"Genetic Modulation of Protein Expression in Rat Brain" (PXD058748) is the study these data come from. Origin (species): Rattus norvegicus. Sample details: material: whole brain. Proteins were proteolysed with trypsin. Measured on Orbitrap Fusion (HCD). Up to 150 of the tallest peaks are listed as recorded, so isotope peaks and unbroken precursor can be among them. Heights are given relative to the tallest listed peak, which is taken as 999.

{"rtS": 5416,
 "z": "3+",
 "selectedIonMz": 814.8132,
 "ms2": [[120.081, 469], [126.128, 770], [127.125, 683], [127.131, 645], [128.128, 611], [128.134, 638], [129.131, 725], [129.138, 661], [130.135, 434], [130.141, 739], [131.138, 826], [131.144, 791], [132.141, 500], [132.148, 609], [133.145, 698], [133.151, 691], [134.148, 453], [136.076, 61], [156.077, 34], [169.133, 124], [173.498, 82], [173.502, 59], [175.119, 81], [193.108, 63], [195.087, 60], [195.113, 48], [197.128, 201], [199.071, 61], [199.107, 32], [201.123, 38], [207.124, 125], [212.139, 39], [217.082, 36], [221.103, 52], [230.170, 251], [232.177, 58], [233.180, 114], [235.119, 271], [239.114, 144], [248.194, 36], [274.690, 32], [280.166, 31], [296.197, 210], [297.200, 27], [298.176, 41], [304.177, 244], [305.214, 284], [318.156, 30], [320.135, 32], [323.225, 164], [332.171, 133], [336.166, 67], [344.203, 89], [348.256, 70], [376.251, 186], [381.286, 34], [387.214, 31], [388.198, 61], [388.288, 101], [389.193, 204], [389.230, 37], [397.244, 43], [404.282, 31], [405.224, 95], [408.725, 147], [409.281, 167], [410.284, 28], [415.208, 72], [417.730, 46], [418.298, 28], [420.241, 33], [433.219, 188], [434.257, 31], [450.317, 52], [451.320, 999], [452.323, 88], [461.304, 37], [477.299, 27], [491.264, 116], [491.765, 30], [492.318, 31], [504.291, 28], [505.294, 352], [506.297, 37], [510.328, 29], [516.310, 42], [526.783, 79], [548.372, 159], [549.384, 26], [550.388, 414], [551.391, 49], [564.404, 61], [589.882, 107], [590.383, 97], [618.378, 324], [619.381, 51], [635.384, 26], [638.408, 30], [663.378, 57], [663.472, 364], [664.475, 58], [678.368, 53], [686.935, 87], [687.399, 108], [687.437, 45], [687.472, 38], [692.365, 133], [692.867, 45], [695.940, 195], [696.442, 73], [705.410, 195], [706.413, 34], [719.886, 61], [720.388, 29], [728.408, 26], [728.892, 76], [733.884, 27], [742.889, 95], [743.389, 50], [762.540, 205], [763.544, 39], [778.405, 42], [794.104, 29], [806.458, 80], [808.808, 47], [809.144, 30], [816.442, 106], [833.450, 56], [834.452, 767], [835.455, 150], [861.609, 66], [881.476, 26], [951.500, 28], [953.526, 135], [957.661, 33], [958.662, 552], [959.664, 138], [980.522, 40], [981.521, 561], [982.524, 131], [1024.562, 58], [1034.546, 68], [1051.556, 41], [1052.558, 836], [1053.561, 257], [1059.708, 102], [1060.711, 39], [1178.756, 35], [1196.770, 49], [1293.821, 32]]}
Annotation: 451.32 -> y1 | 550.39 -> y2 | 663.47 -> y3 | 762.54 -> y4 | 861.61 -> y5 | 958.66 -> y6 | 1059.71 -> y7 | 1196.77 -> y8 | 1293.82 -> y9 | 695.94 -> y10 2+ | 376.25 -> b1 | 505.29 -> b2 | 618.38 -> b3 | 705.41 -> b4 | 834.45 -> b5 | 981.52 -> b6 | 1052.56 -> b7 | 692.37 -> b10 2+ | 742.89 -> b11 2+ | 1178.76 -> y8-H2O | 589.88 -> y8-H2O 2+ | 638.41 -> y9-H2O 2+ | 686.94 -> y10-H2O 2+ | 687.40 -> b4-H2O | 816.44 -> b5-H2O | 1034.55 -> b7-H2O | 733.88 -> b11-H2O 2+ | 881.48 -> b14-H2O 2+ | 348.26 -> a1 | 477.30 -> a2 | 806.46 -> a5 | 953.53 -> a6 | 1024.56 -> a7 | 808.81 -> precursor-H2O 3+ | 169.13 -> int(PV-CO) | 195.11 -> int(PP) | 197.13 -> int(PV) | 199.07 -> int(SE-H2O) | 199.11 -> int(TP) | 201.12 -> int(IS) | 207.12 -> int(PH-CO) | 217.08 -> int(SE) | 221.10 -> int(HT-H2O) | 235.12 -> int(PH) | 239.11 -> int(HT) | 280.17 -> int(TPV-H2O) | 296.20 -> int(PVV) | 298.18 -> int(TPV) | 318.16 -> int(PHT-H2O) | 332.17 -> int(PPH) | 336.17 -> int(PHT) | 397.24 -> int(TPVV) | 409.28 -> int(PVVL) | 433.22 -> int(PPHT) | 120.08 -> imm. F | 305.21 -> intact tag | 126.13 -> reporter ion | 127.13 -> reporter ion | 127.13 -> reporter ion | 128.13 -> reporter ion | 128.13 -> reporter ion | 129.13 -> reporter ion | 129.14 -> reporter ion | 130.14 -> reporter ion | 130.14 -> reporter ion | 131.14 -> reporter ion | 131.14 -> reporter ion | 132.14 -> reporter ion | 132.15 -> reporter ion | 133.15 -> reporter ion | 133.15 -> reporter ion | 134.15 -> reporter ion | 297.20 -> int(PVV) M+1 | 410.28 -> int(PVVL) M+1 | 452.32 -> y1 M+1 | 506.30 -> b2 M+1 | 551.39 -> y2 M+1 | 590.38 -> y8-H2O 2+ M+1 | 619.38 -> b3 M+1 | 664.48 -> y3 M+1 | 687.44 -> y10-H2O 2+ M+1 | 692.87 -> b10 2+ M+1 | 696.44 -> y10 2+ M+1 | 706.41 -> b4 M+1 | 743.39 -> b11 2+ M+1 | 763.54 -> y4 M+1 | 809.14 -> precursor-H2O 3+ M+1 | 835.46 -> b5 M+1 | 959.66 -> y6 M+1 | 982.52 -> b6 M+1 | 1053.56 -> b7 M+1 | 1060.71 -> y7 M+1
Call: [TMTpro]-AEISEFAPPHTPVVLVK[TMTpro] (99%)
Molecular formula: C102[13C]14H186N22[15N]4O30; Matched intensity: 85%; Backbone bonds with an ion: 16 of 16; Protein's organism: Rattus norvegicus; Precursor neutral mass: 2441.418 Da